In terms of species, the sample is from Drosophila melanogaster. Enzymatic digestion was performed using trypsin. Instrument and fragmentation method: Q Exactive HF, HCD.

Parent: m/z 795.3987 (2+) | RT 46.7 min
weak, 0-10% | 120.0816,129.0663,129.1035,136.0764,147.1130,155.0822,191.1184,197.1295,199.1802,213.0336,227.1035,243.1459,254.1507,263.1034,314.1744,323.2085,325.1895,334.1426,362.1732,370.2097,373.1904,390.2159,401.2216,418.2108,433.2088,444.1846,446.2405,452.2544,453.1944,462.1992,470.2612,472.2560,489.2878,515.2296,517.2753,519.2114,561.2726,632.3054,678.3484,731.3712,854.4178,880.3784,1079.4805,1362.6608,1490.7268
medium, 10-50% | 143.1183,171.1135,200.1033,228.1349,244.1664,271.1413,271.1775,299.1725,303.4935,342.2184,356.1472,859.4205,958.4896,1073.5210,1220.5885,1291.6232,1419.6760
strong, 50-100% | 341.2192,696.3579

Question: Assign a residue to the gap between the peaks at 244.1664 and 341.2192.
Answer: Observed difference: 97.0528. Matching residue: proline (P). Residue mass: 97.0528.

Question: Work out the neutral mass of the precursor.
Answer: Result 1588.783 Da; calc: (m/z − 1.00728) × 2.

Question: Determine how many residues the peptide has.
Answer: It has 15 residues.

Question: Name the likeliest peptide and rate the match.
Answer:
#1 VAGAAFDVYPEEPPK [secure]

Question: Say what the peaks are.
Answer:
mz,ion
147.1130,y1
244.1664,y2
341.2192,y3
470.2612,y4
696.3579,y6
859.4205,y7
958.4896,y8
1073.5210,y9
1220.5885,y10
1291.6232,y11
1362.6608,y12
1419.6760,y13
1490.7268,y14
171.1135,b2
228.1349,b3
299.1725,b4
370.2097,b5
517.2753,b6
632.3054,b7
731.3712,b8
129.1035,y1-H2O
323.2085,y3-H2O
452.2544,y4-H2O
678.3484,y6-H2O
143.1183,a2
271.1775,a4
129.0663,internal-AG
200.1033,internal-AGA
227.1035,internal-PE
263.1034,internal-FD
271.1413,internal-AGAA
334.1426,internal-AFD
356.1472,internal-PEE
362.1732,internal-FDV
433.2088,internal-AFDV
519.2114,internal-YPEE
120.0816,imm(F)
136.0764,imm(Y)

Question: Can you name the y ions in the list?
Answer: y1, y2, y3, y4, y6, y7, y8, y9, y10, y11, y12, y13 and y14.